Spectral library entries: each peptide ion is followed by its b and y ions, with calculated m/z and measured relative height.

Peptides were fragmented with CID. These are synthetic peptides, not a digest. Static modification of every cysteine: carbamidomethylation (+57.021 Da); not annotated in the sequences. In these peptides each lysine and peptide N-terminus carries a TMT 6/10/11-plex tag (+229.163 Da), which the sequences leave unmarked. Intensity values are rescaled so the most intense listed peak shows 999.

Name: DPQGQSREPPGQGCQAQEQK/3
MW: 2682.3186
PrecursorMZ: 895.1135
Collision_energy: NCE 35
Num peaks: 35
345.197 190 b1
376.276 30 y1
499.764 40 b7(2+)
504.334 60 y2
564.286 90 b8(2+)
570.308 20 b3
633.377 40 y3
689.849 10 b11(2+)
730.362 10 y11(2+)
753.879 40 b12(2+)
755.389 60 b5
761.435 50 y4
778.888 180 y12(2+)
782.389 40 b13(2+)
832.473 70 y5
842.421 30 b6
843.409 20 y13(2+)
862.405 50 b14(2+)
921.460 10 y14(2+)
926.434 50 b15(2+)
960.531 10 y6
961.952 20 b16(2+)
964.976 30 y15(2+)
1025.982 20 b17(2+)
1057.516 60 y17(2+)
1090.503 70 b18(2+)
1120.562 10 y7
1121.545 20 y18(2+)
1127.564 60 b8
1154.532 50 b19(2+)
1170.072 999 y19(2+)
1177.583 40 y8
1362.663 20 y10
1459.716 20 y11
1556.769 90 y12